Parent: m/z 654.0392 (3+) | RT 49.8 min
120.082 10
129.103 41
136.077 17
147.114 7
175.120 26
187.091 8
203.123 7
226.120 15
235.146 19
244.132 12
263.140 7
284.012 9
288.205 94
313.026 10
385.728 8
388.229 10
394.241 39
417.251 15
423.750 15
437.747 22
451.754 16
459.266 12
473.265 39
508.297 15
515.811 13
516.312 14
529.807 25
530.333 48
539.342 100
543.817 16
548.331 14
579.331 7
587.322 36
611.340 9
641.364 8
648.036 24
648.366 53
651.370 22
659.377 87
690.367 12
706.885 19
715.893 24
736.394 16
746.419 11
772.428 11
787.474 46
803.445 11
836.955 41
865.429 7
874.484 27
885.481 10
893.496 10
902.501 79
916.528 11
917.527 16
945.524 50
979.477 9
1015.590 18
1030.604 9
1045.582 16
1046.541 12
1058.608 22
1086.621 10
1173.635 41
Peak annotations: 120.082 is imm. F; 175.120 is y1+; 244.132 is int(DK); 288.205 is y2+; 385.728 is y6-NH3++; 394.241 is y6++; 417.251 is y3+; 437.747 is b7++; 451.754 is y7++; 473.265 is b8++; 508.297 is y8++; 529.807 is b9++; 530.333 is y4+; 543.817 is y9++; 579.331 is y10++; 587.322 is b10++; 611.340 is y15+++; 641.364 is y5-H2O+; 648.036 is p-H2O+++; 648.366 is p-NH3+++; 651.370 is b11++; 659.377 is y5+; 690.367 is b5+; 706.885 is b12-H2O++; 715.893 is b12++; 772.428 is b13++; 787.474 is y6+; 803.445 is b6+; 836.955 is b14++; 874.484 is b7+; 885.481 is y7-NH3+; 893.496 is b15++; 902.501 is y7+; 917.527 is a8+; 945.524 is b8+; 1015.590 is y8+; 1058.608 is b9+; 1086.621 is y9+; 1173.635 is b10+
Possible peptides:
- KFREELAALDKEIEIR (prob. 99%)
Modifications: none
Formula: C87H146N24O27
Calculated mass: 1959.0789 Da
Intensity explained: 72%
Bonds covered: 12 of 15

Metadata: Organism: Homo sapiens. Enzymatic digestion was performed using trypsin. The fragmentation method was HCD.